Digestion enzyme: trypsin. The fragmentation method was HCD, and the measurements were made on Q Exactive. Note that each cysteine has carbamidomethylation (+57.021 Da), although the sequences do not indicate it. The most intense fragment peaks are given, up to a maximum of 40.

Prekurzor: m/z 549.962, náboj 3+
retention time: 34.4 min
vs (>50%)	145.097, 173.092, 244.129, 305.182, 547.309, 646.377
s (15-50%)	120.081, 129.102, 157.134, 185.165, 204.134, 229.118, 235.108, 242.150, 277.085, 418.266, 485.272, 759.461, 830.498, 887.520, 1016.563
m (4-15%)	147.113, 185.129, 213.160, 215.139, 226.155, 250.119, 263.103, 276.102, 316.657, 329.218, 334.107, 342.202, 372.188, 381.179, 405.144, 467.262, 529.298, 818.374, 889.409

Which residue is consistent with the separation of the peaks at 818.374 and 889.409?
The separation is 71.035, consistent with alanine (A) at residue mass 71.037.

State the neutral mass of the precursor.
1646.864 Da = 3 × (m/z − 1.00728).

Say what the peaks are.
y1+: 147.11
y2+: 204.13
y3+: 305.18
y4+: 418.27
y5+: 547.31
y6+: 646.38
y7+: 759.46
y8+: 830.50
y9+: 887.52
y10+: 1016.56
b2+: 173.09
b3+: 244.13
b6+: 485.27
b9+: 818.37
b10+: 889.41
y1-H2O+: 129.10
y5-H2O+: 529.30
b6-H2O+: 467.26
a2+: 145.10
internal AI-CO: 157.13
internal AI: 185.13
internal LV-CO: 185.17
internal LV: 213.16
internal LT: 215.14
internal VE: 229.12
internal AIG: 242.15
internal GAM[Oxidation]: 276.10
internal M[Oxidation]E: 277.09
internal M[Oxidation]EG: 334.11
internal LVE: 342.20
internal GAM[Oxidation]E: 405.14

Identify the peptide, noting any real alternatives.
TAAIGAM[Oxidation]EGALVELTGK
Conf.: near certain, 99%

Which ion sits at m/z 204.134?
The m/z 204.134 peak is y2+, meaning the last 2 residues (GK), charge 1+.